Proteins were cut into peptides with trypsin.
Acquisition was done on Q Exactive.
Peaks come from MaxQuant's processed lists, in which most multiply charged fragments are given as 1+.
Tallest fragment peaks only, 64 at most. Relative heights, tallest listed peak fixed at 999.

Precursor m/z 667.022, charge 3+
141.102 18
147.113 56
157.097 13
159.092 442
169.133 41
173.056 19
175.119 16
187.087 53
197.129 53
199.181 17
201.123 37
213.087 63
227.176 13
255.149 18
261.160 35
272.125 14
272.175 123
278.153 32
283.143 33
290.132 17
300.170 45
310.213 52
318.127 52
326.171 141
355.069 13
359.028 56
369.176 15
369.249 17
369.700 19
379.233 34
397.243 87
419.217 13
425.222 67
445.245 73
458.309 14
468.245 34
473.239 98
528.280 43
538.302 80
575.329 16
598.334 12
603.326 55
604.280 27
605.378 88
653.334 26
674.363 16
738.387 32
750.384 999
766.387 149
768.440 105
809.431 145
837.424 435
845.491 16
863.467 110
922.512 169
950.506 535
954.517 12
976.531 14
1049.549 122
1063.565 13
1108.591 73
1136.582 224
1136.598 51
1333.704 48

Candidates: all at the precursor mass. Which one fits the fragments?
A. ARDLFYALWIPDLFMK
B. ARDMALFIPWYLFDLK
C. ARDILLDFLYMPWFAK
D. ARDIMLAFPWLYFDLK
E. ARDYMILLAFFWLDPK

A fits best.

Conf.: very high, 99%
Peak annotations: 147.113: y1 | 159.092: immonium W | 213.087: internal-PD | 261.160: internal-LF | 272.175: internal-LW-CO | 278.153: y2 | 300.170: internal-LW | 326.171: internal-IPD | 419.217: b7^2+ | 425.222: y3 | 473.239: internal-PDLF | 538.302: y4 | 575.329: a5 | 603.326: b5 | 604.280: internal-PDLFM | 653.334: y5 | 738.387: a6 | 750.384: y6 | 766.387: b6 | 809.431: a7 | 837.424: b7 | 863.467: y7 | 922.512: a8 | 950.506: b8 | 1049.549: y8 | 1108.591: a9 | 1136.582: b9